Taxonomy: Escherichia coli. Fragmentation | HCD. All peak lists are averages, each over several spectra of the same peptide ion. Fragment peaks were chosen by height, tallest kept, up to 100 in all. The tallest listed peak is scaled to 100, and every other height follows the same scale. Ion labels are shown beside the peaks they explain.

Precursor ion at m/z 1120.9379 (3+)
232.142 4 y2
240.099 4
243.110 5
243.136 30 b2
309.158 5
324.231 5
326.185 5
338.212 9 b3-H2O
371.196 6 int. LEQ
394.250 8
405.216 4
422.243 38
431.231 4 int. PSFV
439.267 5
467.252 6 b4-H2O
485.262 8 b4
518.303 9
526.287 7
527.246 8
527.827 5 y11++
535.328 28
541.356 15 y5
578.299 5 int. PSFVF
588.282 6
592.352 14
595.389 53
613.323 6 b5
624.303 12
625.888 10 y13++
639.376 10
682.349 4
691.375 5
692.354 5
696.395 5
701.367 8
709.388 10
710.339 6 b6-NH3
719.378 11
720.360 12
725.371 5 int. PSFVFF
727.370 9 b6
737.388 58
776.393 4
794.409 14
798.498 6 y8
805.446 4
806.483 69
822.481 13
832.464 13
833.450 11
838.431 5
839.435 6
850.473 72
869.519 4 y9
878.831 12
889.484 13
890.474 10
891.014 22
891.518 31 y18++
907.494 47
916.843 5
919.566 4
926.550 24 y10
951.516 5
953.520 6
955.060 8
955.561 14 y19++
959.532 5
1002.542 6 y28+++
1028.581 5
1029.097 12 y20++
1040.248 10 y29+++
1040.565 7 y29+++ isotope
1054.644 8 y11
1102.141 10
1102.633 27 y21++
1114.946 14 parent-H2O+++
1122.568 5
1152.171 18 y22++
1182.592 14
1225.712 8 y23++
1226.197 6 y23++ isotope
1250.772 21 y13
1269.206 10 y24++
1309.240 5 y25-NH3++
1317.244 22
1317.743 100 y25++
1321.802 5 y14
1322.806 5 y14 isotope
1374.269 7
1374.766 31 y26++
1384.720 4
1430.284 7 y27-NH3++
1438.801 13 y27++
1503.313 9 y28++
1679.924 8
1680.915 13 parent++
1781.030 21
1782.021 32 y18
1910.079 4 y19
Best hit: ELLEQNPSFVFFKPQ(deam)SFAPVKGASAVPLVGR
Estimated probability: 95%
Mods: deamidation on Q15 | Molecular formula: C158H242N38O43 | Intensity explained: 42% | Backbone bonds with an ion: 20 of 30